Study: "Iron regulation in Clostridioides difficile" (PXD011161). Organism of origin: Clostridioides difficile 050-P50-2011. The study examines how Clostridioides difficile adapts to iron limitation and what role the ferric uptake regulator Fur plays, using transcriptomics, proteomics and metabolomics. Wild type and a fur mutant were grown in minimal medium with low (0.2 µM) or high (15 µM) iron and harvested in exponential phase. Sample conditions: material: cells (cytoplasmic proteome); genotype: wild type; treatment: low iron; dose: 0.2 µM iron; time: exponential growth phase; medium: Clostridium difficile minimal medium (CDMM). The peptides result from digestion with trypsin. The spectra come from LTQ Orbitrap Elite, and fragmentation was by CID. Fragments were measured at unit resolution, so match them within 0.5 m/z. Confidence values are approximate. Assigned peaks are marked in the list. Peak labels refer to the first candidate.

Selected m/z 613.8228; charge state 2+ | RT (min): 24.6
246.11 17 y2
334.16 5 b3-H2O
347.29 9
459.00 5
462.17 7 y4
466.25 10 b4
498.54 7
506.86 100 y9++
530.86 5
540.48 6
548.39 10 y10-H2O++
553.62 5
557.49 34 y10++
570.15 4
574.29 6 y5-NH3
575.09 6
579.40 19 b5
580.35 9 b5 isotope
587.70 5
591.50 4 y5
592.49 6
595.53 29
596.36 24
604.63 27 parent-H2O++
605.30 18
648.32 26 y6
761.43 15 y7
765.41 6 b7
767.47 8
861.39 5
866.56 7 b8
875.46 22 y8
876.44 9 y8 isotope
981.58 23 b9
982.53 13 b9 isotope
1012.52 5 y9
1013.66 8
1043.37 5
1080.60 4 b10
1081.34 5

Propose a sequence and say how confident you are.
{"ITHNLGETDVK": "very high, 99%"}

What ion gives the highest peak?
The ion y9++ gives the peak at m/z 506.86; it corresponds to the last 9 residues (HNLGETDVK), charge 2+.

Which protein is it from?
ABC transporter iron-family extracellular substrate-binding protein (yclQ, A0AB74QYT9), residues 42 to 52; it is shared, with other genes numbering 2.

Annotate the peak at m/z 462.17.
The ion y4 gives the peak at m/z 462.17; it corresponds to the last 4 residues (TDVK), charge 1+.

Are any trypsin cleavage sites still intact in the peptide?
No site was missed.